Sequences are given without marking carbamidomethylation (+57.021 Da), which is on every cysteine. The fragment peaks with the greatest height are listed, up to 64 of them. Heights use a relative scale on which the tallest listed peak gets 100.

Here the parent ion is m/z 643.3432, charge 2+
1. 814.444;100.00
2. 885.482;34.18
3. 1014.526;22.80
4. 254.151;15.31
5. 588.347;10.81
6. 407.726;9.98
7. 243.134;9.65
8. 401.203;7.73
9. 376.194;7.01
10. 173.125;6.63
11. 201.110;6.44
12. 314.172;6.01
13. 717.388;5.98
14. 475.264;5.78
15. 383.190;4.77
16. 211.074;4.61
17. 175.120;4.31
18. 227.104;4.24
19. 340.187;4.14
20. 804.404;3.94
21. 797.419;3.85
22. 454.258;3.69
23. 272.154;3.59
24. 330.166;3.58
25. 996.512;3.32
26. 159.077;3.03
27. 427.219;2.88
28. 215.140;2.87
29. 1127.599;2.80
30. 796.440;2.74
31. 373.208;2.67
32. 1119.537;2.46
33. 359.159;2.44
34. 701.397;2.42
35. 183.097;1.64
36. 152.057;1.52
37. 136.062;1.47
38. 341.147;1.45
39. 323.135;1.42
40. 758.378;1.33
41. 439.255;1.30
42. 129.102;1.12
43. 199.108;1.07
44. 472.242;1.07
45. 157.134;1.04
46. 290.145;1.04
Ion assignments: 159.077 (b2), 175.120 (y1), 199.108 (internal-PE-CO), 215.140 (internal-LE-CO), 227.104 (internal-PE), 243.134 (internal-LE), 254.151 (b3-H2O), 314.172 (internal-LEA), 330.166 (internal-SLE), 340.187 (internal-PEL), 373.208 (a4), 376.194 (y3), 383.190 (b4-H2O), 401.203 (b4), 407.726 (y7++), 439.255 (internal-PELV), 472.242 (b5), 475.264 (y4), 588.347 (y5), 717.388 (y6), 796.440 (y7-H2O), 797.419 (y7-NH3), 814.444 (y7), 885.482 (y8), 996.512 (y9-H2O), 1014.526 (y9), 1127.599 (y10)
Peptide: ASLEAPELVSNR
Certainty: 0.99
Modified residues: none
Elemental formula: C54H92N16O20
Mass error: +3.5 ppm
Share of listed intensity explained: 85%
Cleavages seen: 9 of 11
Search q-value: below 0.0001
Source protein: DgoK, 2-dehydro-3-deoxygalactonokinase (dgoK, Q579F6)
Protein's organism: Brucella abortus
Observed mass: 1284.672 Da

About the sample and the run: The sample was sourced from Brucella abortus. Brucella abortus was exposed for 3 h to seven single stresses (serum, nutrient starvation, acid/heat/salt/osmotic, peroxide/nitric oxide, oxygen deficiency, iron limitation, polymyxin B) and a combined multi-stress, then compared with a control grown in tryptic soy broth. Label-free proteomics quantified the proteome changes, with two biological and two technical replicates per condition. Conditions of this sample: strain: 104-M; material: cells. Digestion protease: trypsin. Which instrument? Q Exactive.